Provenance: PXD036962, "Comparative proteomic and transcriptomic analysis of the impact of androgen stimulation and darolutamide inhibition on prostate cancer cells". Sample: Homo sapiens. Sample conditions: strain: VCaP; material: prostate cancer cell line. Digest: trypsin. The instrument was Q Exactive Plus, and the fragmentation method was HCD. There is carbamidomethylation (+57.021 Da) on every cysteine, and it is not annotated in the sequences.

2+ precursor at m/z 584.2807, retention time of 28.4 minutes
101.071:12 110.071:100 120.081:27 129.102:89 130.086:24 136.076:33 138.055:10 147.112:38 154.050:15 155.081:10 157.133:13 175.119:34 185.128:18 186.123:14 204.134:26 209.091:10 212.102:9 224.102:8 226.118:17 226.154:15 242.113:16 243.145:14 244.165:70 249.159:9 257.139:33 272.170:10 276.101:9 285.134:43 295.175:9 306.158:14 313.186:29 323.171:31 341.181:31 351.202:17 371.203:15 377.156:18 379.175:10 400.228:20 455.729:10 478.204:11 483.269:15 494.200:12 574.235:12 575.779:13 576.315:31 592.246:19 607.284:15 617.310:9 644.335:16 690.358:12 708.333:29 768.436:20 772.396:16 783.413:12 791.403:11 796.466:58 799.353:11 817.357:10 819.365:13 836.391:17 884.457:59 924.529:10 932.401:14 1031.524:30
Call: (pyro)-QQHTNPGAFGK (prob. 99%)
Modifications: cyclisation to pyroglutamate on the N-terminus
Theoretical neutral mass: 1166.5469 Da
Precursor mass error: -0.0 ppm
Bond coverage: 6 of 10
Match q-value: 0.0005
Protein: Nucleoside diphosphate-linked moiety X motif 6 (NUDT6, P53370)
Protein positions: 210-220
Organism: Homo sapiens
Precursor neutral mass: 1166.547 Da
Stretches of unproven order: Q1-H3, P6-A8
Matched peaks:
101.071 12 Imm-Q
110.071 100 Imm-H
120.081 27 Imm-F
129.102 89 y1-H2O
130.086 24 y1-NH3
136.076 33 ?
138.055 10 ?
147.112 38 y1
154.050 15 ?
155.081 10 ?
157.133 13 ?
175.119 34 ?
185.128 18 ?
186.123 14 y2-H2O
204.134 26 y2
209.091 10 ?
212.102 9 a2
224.102 8 ?
226.118 17 int(PGA)
226.154 15 ?
242.113 16 ?
243.145 14 ?
244.165 70 ?
249.159 9 ?
257.139 33 ?
272.170 10 ?
276.101 9 ?
285.134 43 ?
295.175 9 ?
306.158 14 ?
313.186 29 ?
323.171 31 ?
341.181 31 ?
351.202 17 y3
371.203 15 ?
377.156 18 b3
379.175 10 ?
400.228 20 ?
455.729 10 y9-H2O++
478.204 11 b4
483.269 15 ?
494.200 12 ?
574.235 12 b5-H2O
575.779 13 ?
576.315 31 y6
592.246 19 b5
607.284 15 ?
617.310 9 ?
644.335 16 ?
690.358 12 y7
708.333 29 ?
768.436 20 ?
772.396 16 ?
783.413 12 ?
791.403 11 y8
796.466 58 ?
799.353 11 b8-H2O
817.357 10 b8
819.365 13 ?
836.391 17 ?
884.457 59 ?
924.529 10 ?
932.401 14 ?
1031.524 30 ?